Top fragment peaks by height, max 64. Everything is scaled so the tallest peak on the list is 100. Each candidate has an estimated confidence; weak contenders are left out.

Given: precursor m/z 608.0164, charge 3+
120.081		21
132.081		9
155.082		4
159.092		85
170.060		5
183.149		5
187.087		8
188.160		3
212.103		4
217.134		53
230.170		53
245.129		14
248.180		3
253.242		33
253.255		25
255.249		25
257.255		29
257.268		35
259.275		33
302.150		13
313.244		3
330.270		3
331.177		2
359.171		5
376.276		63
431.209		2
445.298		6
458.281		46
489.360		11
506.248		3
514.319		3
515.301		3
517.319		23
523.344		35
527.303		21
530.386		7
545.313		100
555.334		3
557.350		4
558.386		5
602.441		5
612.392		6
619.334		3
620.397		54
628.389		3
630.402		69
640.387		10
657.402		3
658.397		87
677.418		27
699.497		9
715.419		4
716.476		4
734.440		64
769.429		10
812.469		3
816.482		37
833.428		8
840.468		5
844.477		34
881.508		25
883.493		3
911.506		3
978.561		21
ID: [+229.1629]-K[+100.0160]SLWPFGGPFK[+229.1629]
Confidence in the match: fairly high, 90%
Alternatives: none in contention
Monoisotopic mass: 1821.0231 Da
Error: +2.3 ppm
Bonds covered: 10 of 10
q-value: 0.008
Species: Pisum sativum
Neutral mass: 1821.027 Da
Matched peaks: y(1) = 376.28; y(2) = 523.34; y(3) = 620.40; y(4) = 677.42; y(5) = 734.44; y(6) = 881.51; y(7) = 978.56; b(1) = 458.28; b(2) = 545.31; b(3) = 658.40; b(4) = 844.48; b(2)-H2O = 527.30; b(3)-H2O = 640.39; a(2) = 517.32; a(3) = 630.40; a(4) = 816.48; int. GP = 155.08; int. GGP = 212.10; int. PF-CO = 217.13; int. PF = 245.13; int. PFG = 302.15; int. PFGG = 359.17; int. WPF = 431.21; imm(F) = 120.08; imm(W) = 159.09; intact tag = 230.17

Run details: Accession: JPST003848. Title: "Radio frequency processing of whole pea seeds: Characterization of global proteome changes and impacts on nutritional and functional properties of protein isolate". The material is from Lathyrus oleraceus subsp. oleraceus. Sample conditions: material: seed protein isolate. Protein digestion was performed with trypsin. The measurements were made on Q Exactive.